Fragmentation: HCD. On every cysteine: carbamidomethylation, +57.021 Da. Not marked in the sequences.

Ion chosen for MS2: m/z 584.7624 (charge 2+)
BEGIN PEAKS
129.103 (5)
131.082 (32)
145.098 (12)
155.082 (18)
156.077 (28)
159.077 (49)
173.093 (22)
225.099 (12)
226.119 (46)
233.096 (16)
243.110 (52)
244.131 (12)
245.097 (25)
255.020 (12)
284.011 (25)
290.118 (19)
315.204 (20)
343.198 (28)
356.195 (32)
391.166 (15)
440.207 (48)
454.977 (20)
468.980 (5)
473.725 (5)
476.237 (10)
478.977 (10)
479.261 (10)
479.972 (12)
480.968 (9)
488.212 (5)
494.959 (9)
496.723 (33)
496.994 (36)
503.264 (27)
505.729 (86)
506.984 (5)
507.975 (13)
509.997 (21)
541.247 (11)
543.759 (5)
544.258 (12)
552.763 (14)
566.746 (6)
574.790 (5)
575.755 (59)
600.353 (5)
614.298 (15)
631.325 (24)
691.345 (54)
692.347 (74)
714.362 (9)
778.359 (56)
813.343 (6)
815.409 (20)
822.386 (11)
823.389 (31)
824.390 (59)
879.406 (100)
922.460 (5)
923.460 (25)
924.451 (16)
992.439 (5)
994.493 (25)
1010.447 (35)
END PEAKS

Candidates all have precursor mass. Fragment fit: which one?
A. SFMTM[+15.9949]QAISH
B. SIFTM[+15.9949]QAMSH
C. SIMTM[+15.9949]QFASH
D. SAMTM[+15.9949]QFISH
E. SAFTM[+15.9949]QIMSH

D, that is, SAMTM[+15.9949]QFISH. In terms of matched b and y ions, the counts are 4 for A, 3 for B, 3 for C, 14 for D and 6 for E.

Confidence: secure
Peak identities: 131.082 is a2, 156.077 is y1, 159.077 is b2, 225.099 is y2-H2O, 233.096 is int(MT), 243.110 is y2, 290.118 is b3, 356.195 is y3, 391.166 is b4, 440.207 is y7 2+, 473.725 is y8-CH4SO 2+, 496.723 is y8-H2O 2+, 503.264 is y4, 505.729 is y8 2+, 541.247 is y9 2+, 552.763 is parent-CH4SO 2+, 575.755 is parent-H2O 2+, 614.298 is y5-NH3, 631.325 is y5, 714.362 is y6-CH4SO, 778.359 is y6, 815.409 is y7-CH4SO, 879.406 is y7, 992.439 is y8-H2O, 1010.447 is y8